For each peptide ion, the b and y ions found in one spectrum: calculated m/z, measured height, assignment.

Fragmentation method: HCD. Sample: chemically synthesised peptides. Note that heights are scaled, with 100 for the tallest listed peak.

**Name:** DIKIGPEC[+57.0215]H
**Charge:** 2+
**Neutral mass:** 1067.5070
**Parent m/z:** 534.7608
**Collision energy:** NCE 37
|peak_mz|RA|Ion|
|:---|:---|:---|
|156.077|100|y1|
|229.118|31|b2|
|271.605|2|y4 2+|
|316.107|50|y2|
|357.213|6|b3|
|420.705|25|y7 2+|
|445.150|8|y3|
|470.297|17|b4|
|477.247|3|y8 2+|
|527.319|4|b5|
|542.203|31|y4|
|599.224|89|y5|
|712.308|43|y6|
|840.403|15|y7|

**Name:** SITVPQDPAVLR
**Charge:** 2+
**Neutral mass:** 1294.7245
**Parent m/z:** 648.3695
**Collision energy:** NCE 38
|peak_mz|RA|Ion|
|:---|:---|:---|
|175.119|31|y1|
|201.123|50|b2|
|288.203|4|y2|
|302.171|29|b3|
|448.253|27|y8 2+|
|555.361|100|y5|
|670.388|6|y6|
|798.447|6|y7|
|895.500|68|y8|
|1095.616|8|y10|

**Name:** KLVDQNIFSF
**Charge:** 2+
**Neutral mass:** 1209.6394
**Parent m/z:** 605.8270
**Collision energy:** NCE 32
|peak_mz|RA|Ion|
|:---|:---|:---|
|166.086|100|y1|
|253.118|86|y2|
|341.255|9|b3|
|349.695|5|b6 2+|
|400.187|6|y3|
|456.282|7|b4|
|584.340|9|b5|
|698.383|43|b6|
|811.467|57|b7|
|958.536|26|b8|

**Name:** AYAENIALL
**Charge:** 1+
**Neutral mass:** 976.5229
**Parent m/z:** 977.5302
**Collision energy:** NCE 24
|peak_mz|RA|Ion|
|:---|:---|:---|
|235.108|2|b2|
|245.186|1|y2|
|306.145|4|b3|
|316.223|2|y3|
|429.307|2|y4|
|435.187|7|b4|
|543.350|6|y5|
|549.230|25|b5|
|662.314|100|b6|
|672.393|4|y6|
|733.352|87|b7|
|743.430|3|y7|
|846.436|80|b8|

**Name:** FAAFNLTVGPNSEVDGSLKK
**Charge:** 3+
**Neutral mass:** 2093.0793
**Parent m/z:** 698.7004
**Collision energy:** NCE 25
|peak_mz|RA|Ion|
|:---|:---|:---|
|147.113|6|y1|
|219.113|100|b2|
|266.676|1|y5 2+|
|275.208|3|y2|
|290.150|54|b3|
|373.724|2|y7 2+|
|388.292|1|y3|
|437.218|7|b4|
|481.761|3|y9 2+|
|532.345|13|y5|
|538.783|2|y10 2+|
|551.261|6|b5|
|587.309|23|y11 2+|
|615.820|62|y12 2+|
|664.345|9|b6|
|665.354|35|y13 2+|
|715.878|73|y14 2+|
|746.441|10|y7|
|765.393|4|b7|
|772.420|33|y15 2+|
|829.441|51|y16 2+|
|864.461|5|b8|
|875.483|4|y8|
|902.976|39|y17 2+|
|921.483|3|b9|
|938.494|71|y18 2+|
|962.515|6|y9|
|974.013|15|y19 2+|
|1076.558|2|y10|
|1173.611|8|y11|
|1230.632|20|y12|
|1329.701|6|y13|
|1430.749|2|y14|

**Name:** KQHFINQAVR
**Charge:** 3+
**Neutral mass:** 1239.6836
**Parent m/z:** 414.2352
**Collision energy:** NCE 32
|peak_mz|RA|Ion|
|:---|:---|:---|
|137.597|1|y2 2+|
|173.116|1|y3 2+|
|175.119|61|y1|
|197.614|6|b3 2+|
|237.145|1|y4 2+|
|257.161|18|b2|
|271.148|10|b4 2+|
|274.187|42|y2|
|294.167|1|y5 2+|
|327.690|6|b5 2+|
|345.224|76|y3|
|384.711|9|b6 2+|
|394.220|69|b3|
|448.741|2|b7 2+|
|473.283|56|y4|
|484.259|3|b8 2+|
|492.772|3|y8 2+|
|541.288|40|b4|
|587.326|100|y5|
|654.372|8|b5|
|700.410|14|y6|
|768.415|2|b6|
|847.478|8|y7|

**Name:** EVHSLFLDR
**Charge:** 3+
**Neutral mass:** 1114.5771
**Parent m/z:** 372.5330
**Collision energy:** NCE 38
|peak_mz|RA|Ion|
|:---|:---|:---|
|175.119|100|y1|
|202.119|1|y3 2+|
|229.118|6|b2|
|275.653|1|y4 2+|
|290.146|66|y2|
|366.177|19|b3|
|403.230|84|y3|
|444.240|1|y7 2+|
|453.209|9|b4|
|550.298|14|y4|
|566.293|1|b5|
|663.382|1|y5|
|713.362|1|b6|
|750.414|3|y6|

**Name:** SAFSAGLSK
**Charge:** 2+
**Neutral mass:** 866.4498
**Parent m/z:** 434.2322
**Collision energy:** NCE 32
|peak_mz|RA|Ion|
|:---|:---|:---|
|147.113|71|y1|
|159.076|69|b2|
|234.145|36|y2|
|355.198|14|y7 2+|
|404.250|25|y4|
|475.287|45|y5|
|562.320|94|y6|
|709.388|100|y7|

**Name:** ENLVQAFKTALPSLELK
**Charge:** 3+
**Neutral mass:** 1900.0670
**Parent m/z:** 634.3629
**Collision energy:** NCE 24
|peak_mz|RA|Ion|
|:---|:---|:---|
|147.113|1|y1|
|244.093|11|b2|
|260.197|4|y2|
|343.708|36|y6 2+|
|357.177|8|b3|
|389.239|1|y3|
|400.250|7|y7 2+|
|456.245|3|b4|
|502.324|1|y4|
|516.280|2|b9 2+|
|550.340|5|y10 2+|
|551.798|5|b10 2+|
|584.304|1|b5|
|589.356|3|y5|
|608.340|3|b11 2+|
|623.874|6|y11 2+|
|655.341|1|b6|
|659.392|18|y12 2+|
|686.408|100|y6|
|723.422|47|y13 2+|
|772.956|32|y14 2+|
|799.492|18|y7|
|802.409|3|b7|
|829.498|26|y15 2+|
|870.529|5|y8|
|886.519|3|y16 2+|
|971.577|6|y9|
|1031.552|1|b9|
|1102.589|4|b10|
|1215.673|2|b11|
|1246.741|1|y11|

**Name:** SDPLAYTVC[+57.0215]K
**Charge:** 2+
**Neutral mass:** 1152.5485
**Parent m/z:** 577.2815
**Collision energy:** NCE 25
|peak_mz|RA|Ion|
|:---|:---|:---|
|147.113|1|y1|
|203.066|5|b2|
|300.119|4|b3|
|307.143|3|y2|
|406.212|1|y3|
|413.203|3|b4|
|427.726|1|y7 2+|
|476.252|100|y8 2+|
|484.240|5|b5|
|507.260|4|y4|
|533.766|1|y9 2+|
|647.304|1|b6|
|670.323|10|y5|
|741.360|15|y6|
|748.351|1|b7|
|854.444|4|y7|
|951.497|7|y8|
|1007.450|1|b9|
|1066.524|1|y9|

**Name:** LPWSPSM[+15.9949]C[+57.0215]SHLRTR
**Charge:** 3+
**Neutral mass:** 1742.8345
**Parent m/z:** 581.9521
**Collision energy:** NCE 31
|peak_mz|RA|Ion|
|:---|:---|:---|
|175.119|7|y1|
|211.144|14|b2|
|276.167|2|y2|
|397.223|4|b3|
|465.240|2|y7 2+|
|484.255|5|b4|
|538.758|2|y8 2+|
|630.800|63|y10 2+|
|674.316|100|y11 2+|
|734.845|2|b12 2+|
|767.356|88|y12 2+|
|815.883|20|y13 2+|

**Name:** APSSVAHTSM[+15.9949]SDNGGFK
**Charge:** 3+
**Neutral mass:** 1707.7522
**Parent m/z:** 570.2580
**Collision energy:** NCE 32
|peak_mz|RA|Ion|
|:---|:---|:---|
|147.113|19|y1|
|169.097|31|b2|
|256.129|15|b3|
|294.181|9|y2|
|522.267|26|y5|
|598.754|29|y11 2+|
|634.272|22|y12 2+|
|637.294|10|y6|
|683.806|13|y13 2+|
|724.326|17|y7|
|727.322|46|y14 2+|
|770.838|100|y15 2+|
|819.365|14|y16 2+|
|871.361|13|y8|
|958.393|22|y9|
|1059.441|28|y10|
|1196.500|10|y11|
|1267.537|8|y12|